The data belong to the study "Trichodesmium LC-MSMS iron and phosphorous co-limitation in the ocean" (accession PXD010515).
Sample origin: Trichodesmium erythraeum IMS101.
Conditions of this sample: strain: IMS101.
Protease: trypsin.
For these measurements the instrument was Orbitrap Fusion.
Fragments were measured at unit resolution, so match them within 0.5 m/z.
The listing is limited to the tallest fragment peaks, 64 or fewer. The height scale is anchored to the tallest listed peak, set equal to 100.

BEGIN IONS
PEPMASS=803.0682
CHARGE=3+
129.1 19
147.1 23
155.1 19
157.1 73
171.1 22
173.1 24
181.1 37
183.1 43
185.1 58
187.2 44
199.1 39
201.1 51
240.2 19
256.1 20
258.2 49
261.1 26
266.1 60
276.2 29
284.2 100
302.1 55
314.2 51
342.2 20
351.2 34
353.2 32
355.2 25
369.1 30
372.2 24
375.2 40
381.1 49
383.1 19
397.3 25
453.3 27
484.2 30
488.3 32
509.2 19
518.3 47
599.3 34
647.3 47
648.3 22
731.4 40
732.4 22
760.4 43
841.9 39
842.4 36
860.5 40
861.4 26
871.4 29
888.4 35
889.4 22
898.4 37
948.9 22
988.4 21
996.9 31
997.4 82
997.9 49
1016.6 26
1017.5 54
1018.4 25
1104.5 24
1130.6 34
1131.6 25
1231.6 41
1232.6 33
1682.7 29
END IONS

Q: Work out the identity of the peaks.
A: 147.1: y1; 261.1: y2; 518.3: y4; 647.3: y5; 760.4: y6; 888.4: y7; 1017.5: y8; 509.2: y8^2; 1130.6: y9; 1231.6: y10; 841.9: y14^2; 599.3: y15^3; 948.9: y16^2; 997.4: y17^2; 1104.5: y19^2; 201.1: b2; 302.1: b3; 898.4: b9; 129.1: y1-H2O; 372.2: y3-H2O; 871.4: y7-NH3; 183.1: b2-H2O; 397.3: b4-H2O; 173.1: a2; 484.2: a5; 988.4: y17-NH3^2 or y17-H2O^2; 648.3: y5+i; 889.4: y7+i; 1018.4: y8+i; 1131.6: y9+i; 1232.6: y10+i

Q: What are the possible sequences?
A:
  EATLPTIGDDYTLEQIEKENK, very strong, 99%

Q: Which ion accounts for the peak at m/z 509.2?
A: The ion at m/z 509.2 is y8^2, corresponding to the last 8 residues (EQIEKENK), charge 2+.

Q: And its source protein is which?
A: SnoaL-like domain-containing protein (Tery_5020, Q10UZ2), residues 40 to 60.

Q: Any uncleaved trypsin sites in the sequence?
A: Yes: after K18 (1 in all).